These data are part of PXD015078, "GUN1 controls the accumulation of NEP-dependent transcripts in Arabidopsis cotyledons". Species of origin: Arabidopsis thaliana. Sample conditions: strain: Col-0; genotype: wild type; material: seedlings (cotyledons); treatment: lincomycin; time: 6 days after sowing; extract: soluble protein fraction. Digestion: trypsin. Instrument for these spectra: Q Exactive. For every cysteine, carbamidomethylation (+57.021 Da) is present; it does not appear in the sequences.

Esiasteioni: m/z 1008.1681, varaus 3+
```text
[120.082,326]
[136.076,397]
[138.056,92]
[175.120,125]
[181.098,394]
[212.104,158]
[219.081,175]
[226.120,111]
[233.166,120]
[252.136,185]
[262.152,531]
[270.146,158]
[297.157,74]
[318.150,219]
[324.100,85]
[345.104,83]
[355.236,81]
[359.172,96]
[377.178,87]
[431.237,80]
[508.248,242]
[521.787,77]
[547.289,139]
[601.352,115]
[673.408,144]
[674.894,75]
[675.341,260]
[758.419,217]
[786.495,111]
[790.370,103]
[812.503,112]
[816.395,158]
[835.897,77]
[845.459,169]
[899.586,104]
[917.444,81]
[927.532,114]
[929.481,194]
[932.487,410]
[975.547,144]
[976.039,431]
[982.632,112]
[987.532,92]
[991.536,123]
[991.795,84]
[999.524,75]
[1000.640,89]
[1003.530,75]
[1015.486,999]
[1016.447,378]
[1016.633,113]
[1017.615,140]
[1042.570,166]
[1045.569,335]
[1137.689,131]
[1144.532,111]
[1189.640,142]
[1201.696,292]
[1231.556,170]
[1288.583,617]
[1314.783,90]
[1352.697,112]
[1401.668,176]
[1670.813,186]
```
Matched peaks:
y1 +R	175.120
y2 +S	262.152
y3 +D	377.178
y5 +GL	547.289
y6 +Q	675.341
y7 +D	790.370
y9 +PQ	1015.486
y9^2	508.248
y10 +E	1144.532
y11 +S	1231.556
y12 +G	1288.583
y13 +I	1401.668
y16 +PTA	1670.813
y16^2	835.897
y17^2 +Y	917.444
b2 +AM(ox)	219.081
b3 +V	318.150
b4 +L	431.237
b8	816.395
b9 +I	929.481
b10 +L	1042.570
b11 +F	1189.640
b12 +Y	1352.697
y3-18	359.172
internal PQ	226.120
internal PTA-18	252.136
internal PTA	270.146
imm. F	120.082
imm. Y	136.076
Best candidate: AM(ox)VLQGAEILFYPTAIGSEPQDQGLDSR
Confidence in the match: high
Lower-ranked matches: nothing close
Formula: C132H208N34O45S; Precursor mass error: +2.4 ppm; Explained intensity: 54%; Bonds covered: 19 of 27; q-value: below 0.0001; Precursor neutral mass: 3021.482 Da